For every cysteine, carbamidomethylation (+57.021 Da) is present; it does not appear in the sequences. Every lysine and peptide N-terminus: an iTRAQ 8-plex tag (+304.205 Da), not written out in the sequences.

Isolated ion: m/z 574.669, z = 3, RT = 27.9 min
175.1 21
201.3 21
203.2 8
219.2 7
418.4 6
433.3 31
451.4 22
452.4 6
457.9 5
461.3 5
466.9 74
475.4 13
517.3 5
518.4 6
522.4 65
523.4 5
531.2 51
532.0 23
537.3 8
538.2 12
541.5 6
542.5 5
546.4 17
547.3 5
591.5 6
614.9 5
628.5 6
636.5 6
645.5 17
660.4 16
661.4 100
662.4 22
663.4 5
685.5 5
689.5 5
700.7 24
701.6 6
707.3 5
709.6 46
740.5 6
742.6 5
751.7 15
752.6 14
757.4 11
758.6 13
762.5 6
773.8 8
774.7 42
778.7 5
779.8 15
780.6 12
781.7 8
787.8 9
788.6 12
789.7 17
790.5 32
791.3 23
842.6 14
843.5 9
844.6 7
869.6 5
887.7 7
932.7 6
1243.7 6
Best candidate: QLDEPKLDR
ID confidence: 0.99
Molecular formula: C61[13C]14H128N20[15N]2O23; Share of listed intensity explained: 52%; Bonds covered: 7 of 8; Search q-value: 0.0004; Protein match: Eukaryotic translation initiation factor 4B (Eif4b, Q5RKG9); Measured neutral mass: 1720.985 Da; Order taken from the database: L7-D8
Fragment assignments:
  175.1 y1
  418.4 y4^2
  932.7 y5
  466.9 y5^2
  531.2 y6^2
  645.5 y8^2
  433.3 b1
  546.4 b2
  661.4 b3
  790.5 b4
  660.4 b6^2
  774.7 b8^2
  457.9 y5-H2O^2
  522.4 y6-H2O^2
  636.5 y8-H2O^2
  869.6 b5-H2O
  518.4 a2
  547.3 b2 iso1
  662.4 b3 iso1

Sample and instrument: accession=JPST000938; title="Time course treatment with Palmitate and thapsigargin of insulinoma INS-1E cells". Species of origin: Rattus rattus. Recorded for this sample: material: INS-1E insulinoma cells; strain: INS-1E. Proteins were digested with trypsin. Mass spectrometer: LTQ Orbitrap Velos. Fragmentation method: CID. Low-resolution MS/MS; allow 0.5 m/z on fragment masses.